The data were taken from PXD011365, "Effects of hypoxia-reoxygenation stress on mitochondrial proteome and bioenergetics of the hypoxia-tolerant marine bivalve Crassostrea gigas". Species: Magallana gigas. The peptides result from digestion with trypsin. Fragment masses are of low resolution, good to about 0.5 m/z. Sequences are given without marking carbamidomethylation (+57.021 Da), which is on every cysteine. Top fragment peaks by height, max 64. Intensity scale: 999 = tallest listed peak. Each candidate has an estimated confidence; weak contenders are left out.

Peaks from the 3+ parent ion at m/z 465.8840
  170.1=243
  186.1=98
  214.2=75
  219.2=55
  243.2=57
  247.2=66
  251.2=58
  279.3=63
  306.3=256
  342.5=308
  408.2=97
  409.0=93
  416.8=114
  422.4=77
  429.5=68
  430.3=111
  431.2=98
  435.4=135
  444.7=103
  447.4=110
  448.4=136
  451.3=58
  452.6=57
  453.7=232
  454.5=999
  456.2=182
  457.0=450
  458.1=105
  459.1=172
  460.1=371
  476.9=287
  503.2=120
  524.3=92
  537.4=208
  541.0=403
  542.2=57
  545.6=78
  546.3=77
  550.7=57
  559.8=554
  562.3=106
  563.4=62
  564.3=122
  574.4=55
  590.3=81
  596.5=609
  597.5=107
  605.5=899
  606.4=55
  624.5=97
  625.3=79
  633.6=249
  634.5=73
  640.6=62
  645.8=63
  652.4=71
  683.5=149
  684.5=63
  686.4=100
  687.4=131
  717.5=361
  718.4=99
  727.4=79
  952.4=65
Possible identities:
1) WEKPQYEEMR, 99%
Intensity explained: 32%
Backbone bonds with an ion: 7 of 9
Protein's organism: Magallana gigas
Residues whose order the peaks leave open: P4-Q5, M9-R10
Fragment assignments: 306.3 = y2; 435.4 = y3; 564.3 = y4; 727.4 = y5; 952.4 = y7; 476.9 = y7²⁺; 541.0 = y8²⁺; 605.5 = y9²⁺; 416.8 = b6²⁺; 596.5 = y9-H2O²⁺; 524.3 = b4-NH3; 652.4 = b5-NH3; 460.1 = precursor-H2O³⁺